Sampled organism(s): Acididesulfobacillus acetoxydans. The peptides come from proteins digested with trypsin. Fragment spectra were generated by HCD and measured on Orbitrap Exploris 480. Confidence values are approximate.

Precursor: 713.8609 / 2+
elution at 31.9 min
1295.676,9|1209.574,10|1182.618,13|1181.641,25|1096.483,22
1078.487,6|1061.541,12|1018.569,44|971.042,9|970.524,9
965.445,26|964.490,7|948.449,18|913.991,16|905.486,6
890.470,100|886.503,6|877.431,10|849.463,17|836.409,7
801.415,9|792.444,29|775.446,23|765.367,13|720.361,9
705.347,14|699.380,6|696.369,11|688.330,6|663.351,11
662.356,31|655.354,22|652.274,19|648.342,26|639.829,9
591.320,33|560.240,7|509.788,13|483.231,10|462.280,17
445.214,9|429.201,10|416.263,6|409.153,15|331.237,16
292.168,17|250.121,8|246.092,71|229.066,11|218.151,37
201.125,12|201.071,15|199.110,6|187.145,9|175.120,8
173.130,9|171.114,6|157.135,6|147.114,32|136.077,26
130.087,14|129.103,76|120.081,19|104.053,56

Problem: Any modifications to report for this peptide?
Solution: No.

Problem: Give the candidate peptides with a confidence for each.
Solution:
1. MNYKDIAEMLAK	near certain, 99%

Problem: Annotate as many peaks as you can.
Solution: 890.470 -> y8; 129.103 -> y1-18; 246.092 -> b2; 104.053 -> imm M; 1018.569 -> y9; 218.151 -> y2; 591.320 -> y5; 147.114 -> y1; 662.356 -> y6; 648.342 -> y11^2; 965.445 -> b8; 136.077 -> imm Y; 1181.641 -> y10; 775.446 -> y7; 1096.483 -> b9; 652.274 -> b5; 292.168 -> int YK; 462.280 -> y4; 331.237 -> y3; 409.153 -> b3; 130.087 -> y1-17; 705.347 -> precursor-17^2; 509.788 -> y9^2; 765.367 -> b6; 201.125 -> y2-17; 229.066 -> b2-17; 483.231 -> b8^2; 429.201 -> int DIAE; 1209.574 -> b10; 1295.676 -> y11; 639.829 -> y11-17^2; 445.214 -> int IAEM; 836.409 -> b7; 1078.487 -> b9-18

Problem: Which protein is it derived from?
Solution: 2-hydroxyhexa-2,4-dienoate hydratase (DEACI_1573, A0A8S0X4M9), residues 1 to 12.

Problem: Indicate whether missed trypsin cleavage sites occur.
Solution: It contains 1, located after K4.

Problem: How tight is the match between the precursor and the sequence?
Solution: Error +5.4 ppm vs. calculated m/z 713.8571.